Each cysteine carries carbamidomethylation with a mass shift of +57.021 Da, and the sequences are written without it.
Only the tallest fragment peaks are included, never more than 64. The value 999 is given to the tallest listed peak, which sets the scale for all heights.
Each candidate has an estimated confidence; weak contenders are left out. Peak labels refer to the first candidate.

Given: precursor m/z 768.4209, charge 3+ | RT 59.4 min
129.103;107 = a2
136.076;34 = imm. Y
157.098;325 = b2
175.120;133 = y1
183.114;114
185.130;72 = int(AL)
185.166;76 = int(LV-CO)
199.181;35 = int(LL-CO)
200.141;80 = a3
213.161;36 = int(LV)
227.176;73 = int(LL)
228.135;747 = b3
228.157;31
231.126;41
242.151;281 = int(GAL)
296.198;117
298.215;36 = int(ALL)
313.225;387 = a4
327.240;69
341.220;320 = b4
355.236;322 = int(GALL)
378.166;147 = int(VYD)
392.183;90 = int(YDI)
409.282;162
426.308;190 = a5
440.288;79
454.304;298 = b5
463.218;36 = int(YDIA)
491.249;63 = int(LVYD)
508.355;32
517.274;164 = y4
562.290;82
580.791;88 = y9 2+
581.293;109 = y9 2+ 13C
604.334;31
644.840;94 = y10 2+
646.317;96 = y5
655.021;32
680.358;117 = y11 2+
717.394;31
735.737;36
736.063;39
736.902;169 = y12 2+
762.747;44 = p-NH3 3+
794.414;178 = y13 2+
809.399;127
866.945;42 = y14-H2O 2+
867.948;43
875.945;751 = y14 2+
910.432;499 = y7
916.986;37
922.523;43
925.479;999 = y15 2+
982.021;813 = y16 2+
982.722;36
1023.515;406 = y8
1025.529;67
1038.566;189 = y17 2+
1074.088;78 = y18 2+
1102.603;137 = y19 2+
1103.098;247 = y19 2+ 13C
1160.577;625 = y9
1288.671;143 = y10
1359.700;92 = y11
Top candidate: VGALLVYDIAKHLTYENVER
Confidence: firm, 99%
Modified residues: none; Explained intensity: 89%; Backbone bonds with an ion: 16 of 19; Observed mass: 2302.241 Da

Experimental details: Source organism: Homo sapiens. The spectra were recorded with HCD fragmentation.